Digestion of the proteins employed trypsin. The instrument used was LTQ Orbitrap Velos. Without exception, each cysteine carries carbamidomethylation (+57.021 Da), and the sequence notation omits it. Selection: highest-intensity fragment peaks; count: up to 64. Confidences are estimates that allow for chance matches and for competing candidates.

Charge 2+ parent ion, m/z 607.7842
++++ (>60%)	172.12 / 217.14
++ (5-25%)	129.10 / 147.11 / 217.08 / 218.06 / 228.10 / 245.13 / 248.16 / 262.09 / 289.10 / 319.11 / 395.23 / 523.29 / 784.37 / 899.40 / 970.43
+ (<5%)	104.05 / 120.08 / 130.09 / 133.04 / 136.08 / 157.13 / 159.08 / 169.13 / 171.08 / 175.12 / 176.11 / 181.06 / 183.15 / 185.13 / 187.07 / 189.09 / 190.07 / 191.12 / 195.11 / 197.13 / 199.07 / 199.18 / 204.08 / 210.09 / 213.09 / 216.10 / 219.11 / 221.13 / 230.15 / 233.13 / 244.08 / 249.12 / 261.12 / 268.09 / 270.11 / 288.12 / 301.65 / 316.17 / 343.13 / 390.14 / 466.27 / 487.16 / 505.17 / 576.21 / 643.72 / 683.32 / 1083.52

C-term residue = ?
It is lysine (K).

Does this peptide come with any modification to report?
No reportable modification.

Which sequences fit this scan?
MLADTCGAFTK (confident)

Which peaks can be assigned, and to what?
immonium M = 104.05 | immonium F = 120.08 | y1-H2O = 129.10 | y1-NH3 = 130.09 | immonium C(cam) = 133.04 | y1 = 147.11 | int. LA-CO = 157.13 | int. AD-CO = 159.08 | int. LA = 185.13 | int. AD = 187.07 | int. DT-CO = 189.09 | int. CG-CO = 190.07 | int. AF-CO = 191.12 | int. DT-H2O = 199.07 | int. DT = 217.08 | a2 = 217.14 | int. CG = 218.06 | int. AF = 219.11 | int. FT-CO = 221.13 | y2-H2O = 230.15 | int. TC-H2O = 244.08 | b2 = 245.13 | y2 = 248.16 | int. FT = 249.12 | int. TC = 262.09 | int. ADT-H2O = 270.11 | int. ADT = 288.12 | int. CGA = 289.10 | b3 = 316.17 | int. TCG = 319.11 | y3 = 395.23 | y4 = 466.27 | y5 = 523.29 | y6 = 683.32 | y7 = 784.37 | y8 = 899.40 | y9 = 970.43 | y10 = 1083.52

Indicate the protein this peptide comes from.
Peroxiredoxin-5 (MGAL_10B088510, A0A8B6GKK6), residues 127 to 137.

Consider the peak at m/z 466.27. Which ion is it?
m/z 466.27, ion y4, the last 4 residues (AFTK), charge 1+.